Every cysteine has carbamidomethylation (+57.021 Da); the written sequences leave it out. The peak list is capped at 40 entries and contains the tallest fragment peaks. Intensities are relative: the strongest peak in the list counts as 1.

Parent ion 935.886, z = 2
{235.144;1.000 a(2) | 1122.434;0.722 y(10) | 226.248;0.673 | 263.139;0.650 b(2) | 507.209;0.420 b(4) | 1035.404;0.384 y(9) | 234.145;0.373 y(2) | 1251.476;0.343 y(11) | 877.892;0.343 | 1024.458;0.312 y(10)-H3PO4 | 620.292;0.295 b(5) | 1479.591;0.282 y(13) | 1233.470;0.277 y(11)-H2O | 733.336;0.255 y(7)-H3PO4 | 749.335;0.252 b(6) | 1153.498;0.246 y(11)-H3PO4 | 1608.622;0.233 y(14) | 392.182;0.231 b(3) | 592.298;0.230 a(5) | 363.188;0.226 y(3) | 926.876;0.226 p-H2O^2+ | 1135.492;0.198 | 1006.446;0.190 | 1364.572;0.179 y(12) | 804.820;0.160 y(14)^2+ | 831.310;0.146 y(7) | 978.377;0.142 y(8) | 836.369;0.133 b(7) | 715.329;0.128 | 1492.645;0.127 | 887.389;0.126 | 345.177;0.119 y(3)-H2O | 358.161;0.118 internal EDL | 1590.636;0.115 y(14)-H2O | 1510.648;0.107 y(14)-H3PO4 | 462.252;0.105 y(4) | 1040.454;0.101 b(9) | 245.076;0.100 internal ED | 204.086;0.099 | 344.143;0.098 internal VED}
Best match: YVEDLESGFSS[Phospho]DVESK
P(correct): 70%
Other candidates: YVEDLESGFS[Phospho]SDVESK, probability 25%
Positional isomers that this scan does not fully resolve.
Precursor neutral mass: 1869.757 Da

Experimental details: Source organism: Arabidopsis thaliana. Conditions of this sample: strain: Col-0; genotype: wild type; material: root; treatment: abscisic acid (ABA); dose: 50 µM; time: 0 min; extract: phosphopeptide enrichment (HAMMOC). enzyme=trypsin. Instrument used: Q Exactive. Fragmentation used: HCD.